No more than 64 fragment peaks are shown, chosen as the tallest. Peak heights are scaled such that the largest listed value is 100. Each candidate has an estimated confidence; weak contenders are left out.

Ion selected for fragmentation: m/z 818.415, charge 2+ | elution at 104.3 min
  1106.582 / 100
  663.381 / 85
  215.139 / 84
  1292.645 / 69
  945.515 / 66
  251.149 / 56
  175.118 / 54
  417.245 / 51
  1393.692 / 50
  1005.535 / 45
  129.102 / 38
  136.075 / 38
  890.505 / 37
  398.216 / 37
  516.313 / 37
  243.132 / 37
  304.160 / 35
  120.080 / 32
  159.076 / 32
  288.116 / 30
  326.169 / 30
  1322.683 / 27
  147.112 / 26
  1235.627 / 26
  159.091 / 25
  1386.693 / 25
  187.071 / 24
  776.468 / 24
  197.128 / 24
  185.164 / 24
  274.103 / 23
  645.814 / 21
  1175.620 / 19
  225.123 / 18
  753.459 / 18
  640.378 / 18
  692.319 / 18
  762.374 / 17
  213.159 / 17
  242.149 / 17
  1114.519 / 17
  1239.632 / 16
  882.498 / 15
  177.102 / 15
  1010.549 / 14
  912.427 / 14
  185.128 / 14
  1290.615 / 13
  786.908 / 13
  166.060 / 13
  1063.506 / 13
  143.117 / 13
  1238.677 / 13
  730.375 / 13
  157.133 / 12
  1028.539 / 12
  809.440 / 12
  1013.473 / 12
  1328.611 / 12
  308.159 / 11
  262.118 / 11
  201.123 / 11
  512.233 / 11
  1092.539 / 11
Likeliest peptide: ELTGETDNIFVIER (0.99)
Mods: none; Molecular formula: C71H114N18O26; Share of listed intensity explained: 54%; Species: Homo sapiens; Observed mass: 1634.815 Da; Order taken from the database: E1-L2
Labelled peaks:
  1106.582 / 100 = y9
  663.381 / 85 = y5
  215.139 / 84 = a2
  1292.645 / 69 = y11
  945.515 / 66 = unknown
  251.149 / 56 = unknown
  175.118 / 54 = y1
  417.245 / 51 = y3
  1393.692 / 50 = y12
  1005.535 / 45 = y8
  129.102 / 38 = unknown
  136.075 / 38 = unknown
  890.505 / 37 = y7
  398.216 / 37 = unknown
  516.313 / 37 = y4
  243.132 / 37 = b2
  304.160 / 35 = y2
  120.080 / 32 = immonium F
  159.076 / 32 = internal TG
  288.116 / 30 = internal TGE
  326.169 / 30 = b3-H2O
  1322.683 / 27 = unknown
  147.112 / 26 = unknown
  1235.627 / 26 = y10
  159.091 / 25 = unknown
  1386.693 / 25 = unknown
  187.071 / 24 = internal GE
  776.468 / 24 = y6
  197.128 / 24 = unknown
  185.164 / 24 = internal VI-CO
  274.103 / 23 = unknown
  645.814 / 21 = unknown
  1175.620 / 19 = unknown
  225.123 / 18 = b2-H2O
  753.459 / 18 = unknown
  640.378 / 18 = unknown
  692.319 / 18 = unknown
  762.374 / 17 = unknown
  213.159 / 17 = internal VI
  242.149 / 17 = unknown
  1114.519 / 17 = unknown
  1239.632 / 16 = unknown
  882.498 / 15 = unknown
  177.102 / 15 = unknown
  1010.549 / 14 = unknown
  912.427 / 14 = unknown
  185.128 / 14 = unknown
  1290.615 / 13 = unknown
  786.908 / 13 = unknown
  166.060 / 13 = unknown
  1063.506 / 13 = unknown
  143.117 / 13 = unknown
  1238.677 / 13 = unknown
  730.375 / 13 = unknown
  157.133 / 12 = unknown
  1028.539 / 12 = unknown
  809.440 / 12 = unknown
  1013.473 / 12 = unknown
  1328.611 / 12 = unknown
  308.159 / 11 = unknown
  262.118 / 11 = unknown
  201.123 / 11 = unknown
  512.233 / 11 = b5-H2O
  1092.539 / 11 = unknown

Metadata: In terms of species, the sample is from Homo sapiens. Conditions of this sample: material: colon mucosal biopsy (sigmoid colon); clinical group: healthy; treatment: RNAlater; time: 0 min before stabilization; method: label-free nanoLC-MS/MS, Q Exactive Plus, positive HCD. These are HCD spectra.